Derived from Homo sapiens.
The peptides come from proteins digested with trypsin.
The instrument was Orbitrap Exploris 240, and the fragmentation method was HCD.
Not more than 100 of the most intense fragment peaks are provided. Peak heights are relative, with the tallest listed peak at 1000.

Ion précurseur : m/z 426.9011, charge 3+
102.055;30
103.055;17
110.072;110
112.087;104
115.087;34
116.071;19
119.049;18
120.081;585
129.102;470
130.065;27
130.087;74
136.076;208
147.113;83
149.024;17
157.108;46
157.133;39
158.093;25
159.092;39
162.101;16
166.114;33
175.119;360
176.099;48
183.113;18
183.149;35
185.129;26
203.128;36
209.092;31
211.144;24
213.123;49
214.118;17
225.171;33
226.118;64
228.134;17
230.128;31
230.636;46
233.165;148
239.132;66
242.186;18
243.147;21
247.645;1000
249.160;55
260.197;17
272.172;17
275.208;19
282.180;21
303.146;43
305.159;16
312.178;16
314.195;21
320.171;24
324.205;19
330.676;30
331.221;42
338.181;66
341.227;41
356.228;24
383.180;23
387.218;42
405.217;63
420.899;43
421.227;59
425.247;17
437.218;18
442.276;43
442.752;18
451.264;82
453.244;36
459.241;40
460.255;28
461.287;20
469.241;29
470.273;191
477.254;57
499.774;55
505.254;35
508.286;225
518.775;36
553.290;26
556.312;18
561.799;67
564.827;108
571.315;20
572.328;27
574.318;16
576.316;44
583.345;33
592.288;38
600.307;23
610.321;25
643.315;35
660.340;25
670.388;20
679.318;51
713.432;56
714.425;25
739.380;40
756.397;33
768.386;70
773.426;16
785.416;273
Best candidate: RLAELSDYRR
Match confidence: near certain, 99%
Modifications: none
Monoisotopic mass: 1277.6840 Da
Error: -2.0 ppm
Intensity explained: 47%
Cleavages seen: 8 of 9
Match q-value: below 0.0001
Protein match: RNA-binding protein 14 (RBM14, Q96PK6)
Measured neutral mass: 1277.681 Da
Marked peaks: 102.055 is imm. E, 112.087 is imm. R-NH3, 136.076 is imm. Y, 157.108 is y1-H2O, 157.133 is internal LA-CO, 158.093 is y1-NH3, 166.114 is y2²⁺, 175.119 is y1, 185.129 is internal LA, 239.132 is y3-NH3²⁺, 247.645 is y3²⁺, 305.159 is y4²⁺, 314.195 is y2-NH3, 320.171 is internal YR, 324.205 is b3-NH3, 331.221 is y2, 341.227 is b3, 405.217 is y6²⁺, 420.899 is parent-H2O³⁺, 421.227 is parent-NH3³⁺, 442.276 is a4, 453.244 is b4-NH3, 470.273 is b4, 477.254 is y3-NH3, 505.254 is y8²⁺, 553.290 is y9-NH3²⁺, 561.799 is y9²⁺, 592.288 is y4-NH3, 670.388 is b6, 679.318 is y5-NH3, 768.386 is b7-NH3, 785.416 is b7